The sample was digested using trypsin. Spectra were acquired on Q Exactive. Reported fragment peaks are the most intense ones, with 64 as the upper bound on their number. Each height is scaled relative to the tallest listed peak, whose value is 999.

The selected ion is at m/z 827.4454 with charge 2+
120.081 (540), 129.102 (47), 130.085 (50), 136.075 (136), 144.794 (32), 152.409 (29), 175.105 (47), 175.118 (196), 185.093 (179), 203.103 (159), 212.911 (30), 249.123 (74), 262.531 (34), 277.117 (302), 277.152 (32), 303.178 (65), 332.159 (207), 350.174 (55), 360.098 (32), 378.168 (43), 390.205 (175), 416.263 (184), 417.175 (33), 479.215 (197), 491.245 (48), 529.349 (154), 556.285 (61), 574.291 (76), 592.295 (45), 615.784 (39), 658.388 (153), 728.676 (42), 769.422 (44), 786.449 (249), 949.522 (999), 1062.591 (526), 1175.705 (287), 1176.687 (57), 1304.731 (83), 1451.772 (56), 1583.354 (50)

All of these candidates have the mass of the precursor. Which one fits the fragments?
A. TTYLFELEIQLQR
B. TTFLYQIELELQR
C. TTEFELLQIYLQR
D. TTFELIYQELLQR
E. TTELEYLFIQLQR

D
Matches among the b and y ions: 6 for A, 8 for B, 6 for C, 14 for D and 5 for E.

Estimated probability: 0.99
Labelled peaks: 120.081 (imm(F)); 136.075 (imm(Y)); 175.105 (a2); 175.118 (y1); 185.093 (b2-H2O); 203.103 (b2); 249.123 (internal TF); 277.117 (internal FE); 303.178 (y2); 332.159 (b3-H2O); 350.174 (b3); 378.168 (internal TFE); 390.205 (internal FEL); 416.263 (y3); 479.215 (b4); 529.349 (y4); 574.291 (b5-H2O); 592.295 (b5); 658.388 (y5); 769.422 (y6-NH3); 786.449 (y6); 949.522 (y7); 1062.591 (y8); 1304.731 (y10); 1451.772 (y11)